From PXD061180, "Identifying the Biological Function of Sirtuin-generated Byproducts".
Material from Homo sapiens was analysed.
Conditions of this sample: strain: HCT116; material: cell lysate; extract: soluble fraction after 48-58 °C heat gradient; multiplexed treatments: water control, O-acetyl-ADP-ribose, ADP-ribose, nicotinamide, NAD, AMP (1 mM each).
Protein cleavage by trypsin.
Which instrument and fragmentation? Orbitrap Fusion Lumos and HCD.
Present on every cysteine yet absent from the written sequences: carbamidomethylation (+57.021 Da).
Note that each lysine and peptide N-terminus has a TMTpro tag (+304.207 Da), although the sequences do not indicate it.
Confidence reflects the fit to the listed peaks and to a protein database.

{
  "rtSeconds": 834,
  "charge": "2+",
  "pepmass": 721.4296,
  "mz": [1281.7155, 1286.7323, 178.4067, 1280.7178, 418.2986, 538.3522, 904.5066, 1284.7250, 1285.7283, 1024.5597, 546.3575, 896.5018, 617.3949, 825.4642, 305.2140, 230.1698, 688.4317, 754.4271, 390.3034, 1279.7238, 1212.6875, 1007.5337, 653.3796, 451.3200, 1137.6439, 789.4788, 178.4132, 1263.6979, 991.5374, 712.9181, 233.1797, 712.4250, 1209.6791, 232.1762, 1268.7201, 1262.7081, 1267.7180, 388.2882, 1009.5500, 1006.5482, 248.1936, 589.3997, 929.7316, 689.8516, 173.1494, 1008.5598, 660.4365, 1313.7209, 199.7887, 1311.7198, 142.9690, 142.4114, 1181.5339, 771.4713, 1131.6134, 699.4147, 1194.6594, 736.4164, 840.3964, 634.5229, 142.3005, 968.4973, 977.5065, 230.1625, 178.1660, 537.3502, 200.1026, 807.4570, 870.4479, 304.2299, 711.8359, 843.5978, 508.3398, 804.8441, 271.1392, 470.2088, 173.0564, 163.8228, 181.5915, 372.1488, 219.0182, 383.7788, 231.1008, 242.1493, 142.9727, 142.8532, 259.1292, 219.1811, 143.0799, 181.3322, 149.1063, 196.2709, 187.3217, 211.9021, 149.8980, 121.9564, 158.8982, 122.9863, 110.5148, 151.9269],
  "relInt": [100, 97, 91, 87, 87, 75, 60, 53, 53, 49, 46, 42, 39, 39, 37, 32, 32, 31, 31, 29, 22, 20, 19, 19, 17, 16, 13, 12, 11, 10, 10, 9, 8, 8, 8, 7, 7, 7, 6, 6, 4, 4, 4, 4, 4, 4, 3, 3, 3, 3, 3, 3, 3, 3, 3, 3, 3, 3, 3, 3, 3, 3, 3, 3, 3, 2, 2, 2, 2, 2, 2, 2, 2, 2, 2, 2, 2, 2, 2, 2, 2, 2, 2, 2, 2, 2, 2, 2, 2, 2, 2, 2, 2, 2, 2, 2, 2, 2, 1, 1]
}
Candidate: IQAATDSK
Conf.: 99%
Other candidates: nothing close
Mods: only the fixed ones | Chemical formula: C50[13C]14H110N12[15N]4O20 | Calculated monoisotopic mass: 1440.8433 Da | Matched intensity: 47% | Cleavages seen: 7 of 7 | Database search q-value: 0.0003 | Order not shown by the fragments: none
Fragment assignments:
  143.0799 int(AA)
  200.1026 int(QA)
  271.1392 int(QAA)
  305.2140 whole tag
  390.3034 a1
  418.2986 b1
  451.3200 y1
  538.3522 y2
  546.3575 b2
  589.3997 a3
  617.3949 b3
  653.3796 y3
  660.4365 a4
  688.4317 b4
  712.4250 prec-H2O^2
  712.9181 prec-NH3^2
  736.4164 y4-H2O
  754.4271 y4
  771.4713 b5-H2O
  789.4788 b5
  807.4570 y5-H2O
  825.4642 y5
  896.5018 y6
  904.5066 b6
  991.5374 b7
  1006.5482 y7-H2O
  1007.5337 y7-NH3
  1024.5597 y7